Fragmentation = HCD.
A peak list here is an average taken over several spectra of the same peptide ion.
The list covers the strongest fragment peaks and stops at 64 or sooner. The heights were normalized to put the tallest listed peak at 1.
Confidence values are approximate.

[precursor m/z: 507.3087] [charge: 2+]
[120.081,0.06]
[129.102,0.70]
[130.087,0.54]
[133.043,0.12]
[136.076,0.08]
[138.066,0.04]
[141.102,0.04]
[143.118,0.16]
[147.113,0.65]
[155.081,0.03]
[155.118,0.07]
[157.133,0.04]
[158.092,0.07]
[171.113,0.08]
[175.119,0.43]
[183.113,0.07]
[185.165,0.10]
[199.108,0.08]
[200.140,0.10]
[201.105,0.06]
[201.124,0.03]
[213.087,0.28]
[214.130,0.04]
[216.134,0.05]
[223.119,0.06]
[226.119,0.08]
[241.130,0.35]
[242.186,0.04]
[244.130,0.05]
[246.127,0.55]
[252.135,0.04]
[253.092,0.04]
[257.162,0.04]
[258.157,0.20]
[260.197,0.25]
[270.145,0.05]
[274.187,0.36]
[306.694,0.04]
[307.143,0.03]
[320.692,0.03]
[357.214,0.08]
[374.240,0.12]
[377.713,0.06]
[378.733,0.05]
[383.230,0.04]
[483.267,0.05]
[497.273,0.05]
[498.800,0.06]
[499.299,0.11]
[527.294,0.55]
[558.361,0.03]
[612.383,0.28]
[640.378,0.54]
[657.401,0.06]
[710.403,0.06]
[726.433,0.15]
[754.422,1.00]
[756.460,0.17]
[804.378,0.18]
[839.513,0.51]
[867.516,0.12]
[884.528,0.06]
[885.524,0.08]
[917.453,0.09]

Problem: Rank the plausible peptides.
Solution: TRPTAINLK
Confidence in the match: very strong
Other candidates: -

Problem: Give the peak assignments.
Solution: {"147.113": "y1", "260.197": "y2", "374.240": "y3", "558.361": "y5", "756.460": "y7", "378.733": "y7++", "258.157": "b2", "527.294": "b5", "640.378": "b6", "320.692": "b6++", "754.422": "b7", "377.713": "b7++", "129.102": "y1-H2O", "130.087": "y1-NH3", "242.186": "y2-H2O", "357.214": "y3-NH3", "241.130": "b2-NH3", "499.299": "a5", "612.383": "a6", "726.433": "a7", "498.800": "parent-NH3++", "171.113": "int PT-CO", "199.108": "int PT", "252.135": "int PTA-H2O", "270.145": "int PTA", "383.230": "int PTAI", "497.273": "int PTAIN"}

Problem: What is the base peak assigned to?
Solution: Identity of m/z 754.422: b7 - the first 7 residues (TRPTAIN), charge 1+.